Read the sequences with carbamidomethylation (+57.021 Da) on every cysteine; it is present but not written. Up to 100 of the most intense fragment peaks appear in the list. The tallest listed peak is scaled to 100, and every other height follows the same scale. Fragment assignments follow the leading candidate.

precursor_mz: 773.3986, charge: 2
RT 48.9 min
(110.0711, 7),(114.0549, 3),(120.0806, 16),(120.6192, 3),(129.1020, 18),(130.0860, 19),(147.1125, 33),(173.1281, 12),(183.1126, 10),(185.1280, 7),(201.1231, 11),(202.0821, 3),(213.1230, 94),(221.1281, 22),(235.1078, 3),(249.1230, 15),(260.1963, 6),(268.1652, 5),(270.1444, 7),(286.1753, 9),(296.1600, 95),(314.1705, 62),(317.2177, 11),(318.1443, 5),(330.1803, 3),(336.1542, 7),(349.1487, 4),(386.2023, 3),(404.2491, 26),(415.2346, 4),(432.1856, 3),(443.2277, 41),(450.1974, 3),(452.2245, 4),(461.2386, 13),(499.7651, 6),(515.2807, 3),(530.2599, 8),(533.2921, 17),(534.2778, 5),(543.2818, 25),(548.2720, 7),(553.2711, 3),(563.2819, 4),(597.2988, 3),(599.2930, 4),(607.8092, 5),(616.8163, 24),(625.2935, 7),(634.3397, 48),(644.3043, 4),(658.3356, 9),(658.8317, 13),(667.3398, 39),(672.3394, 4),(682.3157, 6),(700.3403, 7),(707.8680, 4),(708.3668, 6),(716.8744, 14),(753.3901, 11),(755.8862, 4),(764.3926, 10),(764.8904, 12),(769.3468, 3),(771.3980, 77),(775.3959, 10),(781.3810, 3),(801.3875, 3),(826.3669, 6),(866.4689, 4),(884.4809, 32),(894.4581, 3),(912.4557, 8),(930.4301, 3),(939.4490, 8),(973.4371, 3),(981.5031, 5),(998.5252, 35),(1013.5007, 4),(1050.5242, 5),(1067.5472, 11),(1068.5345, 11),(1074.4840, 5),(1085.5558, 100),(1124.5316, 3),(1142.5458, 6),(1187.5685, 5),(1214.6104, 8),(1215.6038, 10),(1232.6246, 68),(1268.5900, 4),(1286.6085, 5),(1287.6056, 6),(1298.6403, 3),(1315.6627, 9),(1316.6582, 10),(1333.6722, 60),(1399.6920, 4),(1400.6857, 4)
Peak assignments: 1085.5558: y10; 296.1600: b3-H2O; 213.1230: b2; 771.3980: y7; 1232.6246: y11; 314.1705: b3; 1333.6722: y12; 634.3397: y6; 443.2277: b4-H2O; 667.3398: y12²⁺; 998.5252: y9; 147.1125: y1; 884.4809: y8; 404.2491: y4; 543.2818: y10²⁺; 616.8163: y11²⁺; 221.1281: internal TF-CO; 130.0860: y1-NH3; 129.1020: y1-H2O; 533.2921: y5; 120.0806: immonium F; 249.1230: internal TF; 716.8744: y13²⁺; 658.8317: y12-NH3²⁺; 461.2386: b4; 173.1281: internal VT-CO; 764.8904: precursor-NH3²⁺; 1067.5472: y10-H2O; 317.2177: y3; 1068.5345: y10-NH3; 753.3901: y7-H2O; 201.1231: internal VT; 1215.6038: y11-NH3; 764.3926: precursor-H2O²⁺; 775.3959: b7; 1316.6582: y12-H2O iso1; 183.1126: internal VT-H2O; 1315.6627: y12-H2O; 658.3356: y12-H2O²⁺; 286.1753: a3; 912.4557: b8; 1214.6104: y11-H2O; 530.2599: b5-H2O; 110.0711: immonium H; 336.1542: internal TFS; 548.2720: b5; 700.3403: b13²⁺; 185.1280: a2; 1287.6056: b12 iso1; 708.3668: y13-NH3²⁺; 1142.5458: b10; 260.1963: y2; 499.7651: y9²⁺; 1286.6085: b12; 981.5031: y9-NH3; 318.1443: internal TFS-H2O; 534.2778: y10-H2O²⁺; 607.8092: y11-H2O²⁺; 644.3043: b6-H2O; 349.1487: internal FSN; 707.8680: y13-H2O²⁺; 452.2245: internal SNLH; 1400.6857: b13 iso1; 1268.5900: b12-H2O; 1399.6920: b13; 1013.5007: b9; 866.4689: y8-H2O; 114.0549: b1; 202.0821: internal SN; 1124.5316: b10-H2O; 386.2023: y7²⁺; 235.1078: internal FS; 515.2807: y5-H2O; 450.1974: internal TFSN
Hits:
1. [Acetyl]-AVTFSNLHTESGLK | confident
Chemical formula: C68H108N18O23 | Mass error: -0.5 ppm | Explained intensity: 92% | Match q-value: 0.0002 | Precursor neutral mass: 1544.783 Da | Residues whose order the peaks leave open: none

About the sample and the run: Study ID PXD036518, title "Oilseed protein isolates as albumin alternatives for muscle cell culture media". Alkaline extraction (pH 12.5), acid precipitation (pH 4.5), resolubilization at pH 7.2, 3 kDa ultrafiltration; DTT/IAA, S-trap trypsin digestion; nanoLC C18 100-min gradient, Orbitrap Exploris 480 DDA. Experimental condition: organism: Glycine max; material: soybean protein isolate; extract: alkaline extraction, acid precipitation, soluble at pH 7.2, ultrafiltration 3 kDa. The proteins were cleaved with trypsin. The measurements used Orbitrap Exploris 480 as the mass spectrometer and HCD for fragmentation.